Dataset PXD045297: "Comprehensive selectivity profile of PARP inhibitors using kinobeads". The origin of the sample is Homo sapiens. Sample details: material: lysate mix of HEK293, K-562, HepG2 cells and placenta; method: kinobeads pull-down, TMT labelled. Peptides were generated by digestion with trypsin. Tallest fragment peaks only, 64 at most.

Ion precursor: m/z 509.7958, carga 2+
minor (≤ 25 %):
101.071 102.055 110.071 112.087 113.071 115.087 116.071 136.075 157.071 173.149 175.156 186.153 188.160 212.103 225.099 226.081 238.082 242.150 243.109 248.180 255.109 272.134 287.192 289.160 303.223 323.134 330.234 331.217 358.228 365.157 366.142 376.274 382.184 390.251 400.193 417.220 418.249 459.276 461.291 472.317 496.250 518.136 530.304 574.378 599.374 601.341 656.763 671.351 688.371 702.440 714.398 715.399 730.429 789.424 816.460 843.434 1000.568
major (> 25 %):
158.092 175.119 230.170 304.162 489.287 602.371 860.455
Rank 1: [TMT6plex]-TSAIQNR
Probability: 0.99
Also possible: none
Mods: a TMT 6/10/11-plex tag on the N-terminus
Calculated monoisotopic mass: 1017.5770 Da
Mass error: +0.0 ppm
Matched intensity: 64%
Backbone bonds with an ion: 6 of 6
Cleavage: one end was not made by the enzyme
Assigned peaks:
175.12 y1
489.29 b3
230.17 cleaved tag
602.37 b4
158.09 y1-NH3
101.07 imm. Q
730.43 b5
688.37 y6
112.09 imm. R-NH3
461.29 a3
418.25 b2
272.13 y2-NH3
574.38 a4
303.22 a1
331.22 b1
400.19 y3-NH3
242.15 int IQ
601.34 y5
289.16 y2
530.30 y4
243.11 int QN
390.25 a2
671.35 y6-NH3
417.22 y3